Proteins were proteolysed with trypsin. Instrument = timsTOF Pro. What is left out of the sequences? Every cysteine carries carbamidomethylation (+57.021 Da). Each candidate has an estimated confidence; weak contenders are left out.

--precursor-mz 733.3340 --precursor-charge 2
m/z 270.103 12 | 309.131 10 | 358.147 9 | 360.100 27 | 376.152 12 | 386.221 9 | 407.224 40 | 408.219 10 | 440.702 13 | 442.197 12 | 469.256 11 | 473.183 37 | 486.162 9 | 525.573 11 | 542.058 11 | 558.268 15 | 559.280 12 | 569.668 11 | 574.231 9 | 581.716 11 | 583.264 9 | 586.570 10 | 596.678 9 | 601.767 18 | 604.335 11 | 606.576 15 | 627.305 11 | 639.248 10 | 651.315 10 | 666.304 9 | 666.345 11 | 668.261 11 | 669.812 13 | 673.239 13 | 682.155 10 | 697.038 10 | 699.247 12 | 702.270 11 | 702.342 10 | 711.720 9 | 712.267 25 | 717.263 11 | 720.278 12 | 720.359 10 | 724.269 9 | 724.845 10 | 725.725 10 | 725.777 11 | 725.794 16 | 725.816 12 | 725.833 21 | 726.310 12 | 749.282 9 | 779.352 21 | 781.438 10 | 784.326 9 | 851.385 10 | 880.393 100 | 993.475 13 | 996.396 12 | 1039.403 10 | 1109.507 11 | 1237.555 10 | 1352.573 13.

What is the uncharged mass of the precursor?
With 1.00728 as the proton mass, (m/z − 1.00728) × 2 = 1464.653 Da.

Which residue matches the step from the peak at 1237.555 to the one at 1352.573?
Gap of 115.018 observed, consistent with residue mass 115.027 for aspartate (D).

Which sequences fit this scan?
IDEDITDEQPYK [99%]

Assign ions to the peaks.
ion	m/z
internal-DED	360.100
y3	407.224
y7^2+	440.702
b4	473.183
y6	779.352
b7-18	784.326
y7	880.393
y8	993.475
y10	1237.555
y11	1352.573

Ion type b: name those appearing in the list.
b4.